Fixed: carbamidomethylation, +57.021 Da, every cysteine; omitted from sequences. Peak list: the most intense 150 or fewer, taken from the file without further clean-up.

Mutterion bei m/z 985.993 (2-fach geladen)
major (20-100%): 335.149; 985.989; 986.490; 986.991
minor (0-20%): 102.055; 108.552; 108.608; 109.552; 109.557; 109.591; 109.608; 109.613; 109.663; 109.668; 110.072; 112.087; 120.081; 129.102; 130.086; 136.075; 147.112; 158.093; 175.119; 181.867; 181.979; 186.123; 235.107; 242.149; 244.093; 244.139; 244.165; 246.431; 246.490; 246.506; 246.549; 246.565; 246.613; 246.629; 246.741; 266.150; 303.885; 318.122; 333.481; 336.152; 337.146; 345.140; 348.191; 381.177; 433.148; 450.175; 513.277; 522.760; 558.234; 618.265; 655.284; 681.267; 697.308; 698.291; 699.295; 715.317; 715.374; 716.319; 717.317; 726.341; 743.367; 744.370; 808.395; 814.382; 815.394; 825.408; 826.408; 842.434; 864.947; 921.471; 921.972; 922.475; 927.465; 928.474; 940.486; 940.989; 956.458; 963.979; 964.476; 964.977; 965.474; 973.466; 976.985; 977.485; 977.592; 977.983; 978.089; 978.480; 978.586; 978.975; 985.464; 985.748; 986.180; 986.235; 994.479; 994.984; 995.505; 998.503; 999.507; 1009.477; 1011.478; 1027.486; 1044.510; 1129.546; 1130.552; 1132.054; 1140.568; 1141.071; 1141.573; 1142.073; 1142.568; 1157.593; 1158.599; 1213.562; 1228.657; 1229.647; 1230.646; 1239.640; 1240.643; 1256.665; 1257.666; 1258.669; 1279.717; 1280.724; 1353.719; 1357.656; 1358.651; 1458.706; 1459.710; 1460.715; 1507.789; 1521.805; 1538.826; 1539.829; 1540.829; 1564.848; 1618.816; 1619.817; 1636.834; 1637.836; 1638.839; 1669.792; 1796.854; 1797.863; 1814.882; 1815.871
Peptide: ENIRTEVMALVPPADCR
Confidence in the match: confident, 99%
Formula: C82H139N25O27S2
Backbone bonds with an ion: 14 of 16
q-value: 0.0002
Neutral mass: 1969.971 Da
Residues whose order the peaks leave open: I3-R4, P13-A14
Assignments: 102.055 = a1, 112.087 = immonium R-NH3, 158.093 = y1-NH3, 175.119 = y1, 244.093 = b2, 266.150 = internal PPA, 318.122 = y2-NH3, 335.149 = y2, 336.152 = y2 M+1, 381.177 = internal PPAD, 433.148 = y3-NH3, 450.175 = y3, 513.277 = b4, 522.760 = b9++, 618.265 = y5, 697.308 = y6-H2O, 698.291 = y6-NH3, 699.295 = y6-NH3 M+1, 715.317 = y6, 715.374 = a6, 716.319 = y6 M+1, 717.317 = y6 M+2, 726.341 = b6-NH3, 743.367 = b6, 744.370 = b6 M+1, 814.382 = y7, 825.408 = b7-NH3, 826.408 = b7-NH3 M+1, 842.434 = b7, 921.471 = y16++, 921.972 = y16++ M+1, 922.475 = y16++ M+2, 927.465 = y8, 928.474 = y8 M+1, 973.466 = b8, 976.985 = precursor-H2O++, 977.485 = precursor-H2O++ M+1, 977.983 = precursor-H2O++ M+2, 978.480 = precursor-H2O++ M+3, 985.989 = precursor++, 986.490 = precursor++ M+1, 986.991 = precursor++ M+2, 998.503 = y9, 999.507 = y9 M+1, 1027.486 = b9-NH3, 1044.510 = b9, 1129.546 = y10, 1130.552 = y10 M+1, 1140.568 = b10-NH3, 1157.593 = b10, 1158.599 = b10 M+1, 1239.640 = b11-NH3, 1240.643 = b11-NH3 M+1, 1256.665 = b11, 1257.666 = b11 M+1, 1258.669 = b11 M+2, 1353.719 = b12, 1357.656 = y12, 1358.651 = y12 M+1, 1458.706 = y13, 1459.710 = y13 M+1, 1460.715 = y13 M+2, 1521.805 = b14, 1618.816 = b15-H2O, 1619.817 = b15-H2O M+1, 1636.834 = b15, 1637.836 = b15 M+1, 1638.839 = b15 M+2, 1796.854 = b16, 1797.863 = b16 M+1

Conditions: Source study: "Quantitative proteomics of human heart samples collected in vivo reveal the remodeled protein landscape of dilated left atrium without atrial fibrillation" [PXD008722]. organism=Homo sapiens. Conditions of this sample: material: right atrium biopsy; clinical group: mitral valve regurgitation; fraction: 3. Enzyme used for proteolysis: trypsin. Tandem mass spectra were obtained on Q Exactive by means of HCD fragmentation.